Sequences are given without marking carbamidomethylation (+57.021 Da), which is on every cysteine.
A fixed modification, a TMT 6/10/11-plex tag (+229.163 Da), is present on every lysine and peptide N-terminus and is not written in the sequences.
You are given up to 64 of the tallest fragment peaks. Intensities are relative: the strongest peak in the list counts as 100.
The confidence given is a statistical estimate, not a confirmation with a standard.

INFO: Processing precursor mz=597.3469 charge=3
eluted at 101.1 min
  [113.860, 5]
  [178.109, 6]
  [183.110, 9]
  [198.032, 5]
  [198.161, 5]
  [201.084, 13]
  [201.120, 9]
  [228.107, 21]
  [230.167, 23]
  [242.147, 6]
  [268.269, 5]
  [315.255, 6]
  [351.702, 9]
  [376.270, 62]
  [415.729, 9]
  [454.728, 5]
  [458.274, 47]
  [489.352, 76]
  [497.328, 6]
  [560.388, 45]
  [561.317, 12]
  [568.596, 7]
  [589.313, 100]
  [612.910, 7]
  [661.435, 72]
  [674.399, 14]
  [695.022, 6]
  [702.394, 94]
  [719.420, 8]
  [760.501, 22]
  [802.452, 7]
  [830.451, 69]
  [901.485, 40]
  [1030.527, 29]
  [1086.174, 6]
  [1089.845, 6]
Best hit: IDMLQAEVTALK
Reliability: 99%
PTMs: only the fixed ones; Elemental formula: C74[13C]8H142N16[15N]2O23S; Monoisotopic mass: 1789.0425 Da; Mass error: -13.2 ppm; Share of listed intensity explained: 87%; Bonds covered: 10 of 11; Species: Mus musculus; Precursor neutral mass: 1789.019 Da; Order not shown by the fragments: I1-D2
Peak assignments:
- y(1) +K, 376.270
- y(2) +L, 489.352
- y(3) +A, 560.388
- y(4) +T, 661.435
- y(5) +V, 760.501
- b(2) +ID, 458.274
- b(3) +M, 589.313
- b(4) +L, 702.394
- b(5) +Q, 830.451
- b(6) +A, 901.485
- b(7) +E, 1030.527
- a(1), 315.255
- a(3), 561.317
- a(4), 674.399
- a(5), 802.452
- internal-VT-H2O, 183.110
- internal-AE, 201.084
- internal-VT, 201.120
- internal-LQ, 242.147
- tag ion, 230.167

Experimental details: Sampled organism(s): Mus musculus. Protein cleavage by trypsin. Spectra from Orbitrap Exploris 240, fragmentation method HCD.